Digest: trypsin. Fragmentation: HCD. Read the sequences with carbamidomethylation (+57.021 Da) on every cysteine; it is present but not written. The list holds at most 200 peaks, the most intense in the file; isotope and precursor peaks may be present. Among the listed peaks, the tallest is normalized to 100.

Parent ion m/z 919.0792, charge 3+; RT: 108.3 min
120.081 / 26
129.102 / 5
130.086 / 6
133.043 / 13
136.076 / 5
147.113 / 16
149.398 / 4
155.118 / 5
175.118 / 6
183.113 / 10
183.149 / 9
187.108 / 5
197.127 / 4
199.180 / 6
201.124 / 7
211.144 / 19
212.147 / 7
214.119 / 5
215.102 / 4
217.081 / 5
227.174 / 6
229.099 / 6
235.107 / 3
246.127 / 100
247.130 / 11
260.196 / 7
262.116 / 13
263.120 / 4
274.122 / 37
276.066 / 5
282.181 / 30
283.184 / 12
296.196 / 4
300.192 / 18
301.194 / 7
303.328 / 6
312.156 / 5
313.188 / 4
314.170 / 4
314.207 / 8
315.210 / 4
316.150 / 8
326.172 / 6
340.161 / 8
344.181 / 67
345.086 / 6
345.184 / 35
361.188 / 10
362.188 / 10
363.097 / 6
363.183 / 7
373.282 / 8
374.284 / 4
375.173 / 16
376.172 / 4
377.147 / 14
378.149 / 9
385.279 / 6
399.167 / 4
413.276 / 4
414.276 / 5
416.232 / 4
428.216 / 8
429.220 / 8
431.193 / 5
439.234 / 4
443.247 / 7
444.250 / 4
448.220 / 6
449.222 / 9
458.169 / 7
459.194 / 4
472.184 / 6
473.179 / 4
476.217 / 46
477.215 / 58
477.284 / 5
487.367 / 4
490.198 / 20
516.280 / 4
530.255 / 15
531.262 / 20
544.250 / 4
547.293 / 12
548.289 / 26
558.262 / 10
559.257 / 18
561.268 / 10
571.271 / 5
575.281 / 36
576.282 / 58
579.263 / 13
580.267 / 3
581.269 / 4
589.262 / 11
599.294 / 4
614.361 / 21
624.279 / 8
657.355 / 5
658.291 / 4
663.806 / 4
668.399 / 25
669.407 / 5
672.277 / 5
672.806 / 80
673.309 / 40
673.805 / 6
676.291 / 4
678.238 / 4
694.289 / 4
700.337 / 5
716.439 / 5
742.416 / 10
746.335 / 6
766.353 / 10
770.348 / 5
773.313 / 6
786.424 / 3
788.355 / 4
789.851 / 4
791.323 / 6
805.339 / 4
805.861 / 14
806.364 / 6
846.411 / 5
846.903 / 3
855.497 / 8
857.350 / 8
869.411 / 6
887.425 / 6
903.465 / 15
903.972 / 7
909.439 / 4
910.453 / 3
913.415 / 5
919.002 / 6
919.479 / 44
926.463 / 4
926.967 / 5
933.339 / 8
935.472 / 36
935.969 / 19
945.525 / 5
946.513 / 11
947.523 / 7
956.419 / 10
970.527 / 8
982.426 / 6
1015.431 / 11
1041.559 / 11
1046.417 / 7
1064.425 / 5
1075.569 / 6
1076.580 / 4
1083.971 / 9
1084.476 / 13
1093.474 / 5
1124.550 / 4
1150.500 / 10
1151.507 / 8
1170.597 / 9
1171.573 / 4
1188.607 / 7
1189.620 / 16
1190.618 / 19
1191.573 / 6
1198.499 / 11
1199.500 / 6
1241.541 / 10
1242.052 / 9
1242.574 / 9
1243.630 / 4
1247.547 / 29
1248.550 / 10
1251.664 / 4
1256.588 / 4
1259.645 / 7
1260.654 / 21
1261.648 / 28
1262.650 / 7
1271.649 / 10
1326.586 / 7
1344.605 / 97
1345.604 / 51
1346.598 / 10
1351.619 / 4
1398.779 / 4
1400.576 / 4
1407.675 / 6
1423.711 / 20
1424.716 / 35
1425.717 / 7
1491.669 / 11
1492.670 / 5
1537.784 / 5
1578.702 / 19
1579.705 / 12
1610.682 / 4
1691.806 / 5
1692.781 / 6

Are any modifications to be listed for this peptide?
No, there is none to report.

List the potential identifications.
CLTDVCDSIISFPPGHVYDSETDK (99%)

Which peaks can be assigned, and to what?
147.113 y1, 363.183 y3, 579.263 y5, 694.289 y6, 857.350 y7, 956.419 y8, 1093.474 y9, 1150.500 y10, 1247.547 y11, 624.279 y11++, 1344.605 y12, 672.806 y12++, 1491.669 y13, 746.335 y13++, 1578.702 y14, 789.851 y14++, 1691.806 y15, 1083.971 y19++, 1241.541 y22++, 274.122 b2, 375.173 b3, 490.198 b4, 589.262 b5, 1064.425 b9, 129.102 y1-H2O, 130.086 y1-NH3, 1326.586 y12-H2O, 663.806 y12-H2O++, 472.184 b4-H2O, 933.339 b8-H2O, 1046.417 b9-H2O, 133.043 a1, 246.127 a2, 561.268 a5, 296.196 internal SII-H2O, 314.207 internal SII, 316.150 internal TDV, 345.086 internal CDS-H2O, 363.097 internal CDS, 120.081 immonium F, 136.076 immonium Y, 247.130 a2 isotope, 376.172 b3 isotope, 580.267 y5 isotope, 673.309 y12++ isotope, 673.805 y12++ 2nd isotope, 1084.476 y19++ isotope, 1151.507 y10 isotope, 1242.052 y22++ isotope, 1248.550 y11 isotope, 1345.604 y12 isotope, 1346.598 y12 2nd isotope, 1492.670 y13 isotope, 1579.705 y14 isotope
Another precursor seems to contribute: VSLLYANETENDILLK (2+), giving 187.108 b2, 260.196 y2, 300.192 b3, 373.282 y3, 413.276 b4, 945.525 y8, 1188.607 y10, 1259.645 y11